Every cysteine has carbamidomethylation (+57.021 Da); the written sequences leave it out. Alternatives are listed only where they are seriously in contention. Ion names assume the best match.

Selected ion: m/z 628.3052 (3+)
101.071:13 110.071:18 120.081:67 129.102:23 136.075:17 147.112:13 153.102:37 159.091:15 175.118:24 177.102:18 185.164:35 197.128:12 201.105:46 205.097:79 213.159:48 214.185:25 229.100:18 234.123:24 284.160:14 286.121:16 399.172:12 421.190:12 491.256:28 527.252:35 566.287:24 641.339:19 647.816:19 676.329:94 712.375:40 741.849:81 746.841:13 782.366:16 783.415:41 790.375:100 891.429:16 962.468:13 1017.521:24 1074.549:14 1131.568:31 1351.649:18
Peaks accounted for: 175.118 is y1 | 641.339 is y5 | 712.375 is y6 | 783.415 is y7 | 1017.521 is y9 | 1074.549 is y10 | 1131.568 is y11 | 566.287 is y11++ | 647.816 is y12++ | 1351.649 is y13 | 676.329 is y13++ | 741.849 is y14++ | 790.375 is y15++ | 527.252 is y15+++ | 205.097 is b2 | 177.102 is a2 | 197.128 is int VP | 201.105 is int PM-CO | 229.100 is int PM | 286.121 is int PMG | 110.071 is imm. H | 120.081 is imm. F | 136.075 is imm. Y
Best candidate: FGVPMGYGGPHAAFFATR (prob. 99%)
Modified residues: none; Chemical formula: C89H123N23O21S; Calculated monoisotopic mass: 1881.8985 Da; Precursor error: -2.5 ppm; Explained intensity: 71%; Bonds covered: 12 of 17; Observed mass: 1881.894 Da

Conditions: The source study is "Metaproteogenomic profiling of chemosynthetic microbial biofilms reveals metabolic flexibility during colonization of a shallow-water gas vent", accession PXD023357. The sample: organism: microbial mat metagenome (Epsilon- and Gammaproteobacteria); material: filamentous microbial biofilm; setting: shallow-water marine gas vent, about 3 m depth; extract: total protein, Laemmli buffer and urea, in-gel trypsin digest; method: label-free nanoLC-MS/MS, C18, Q Exactive HF, data-dependent acquisition. The enzyme used for digestion was trypsin.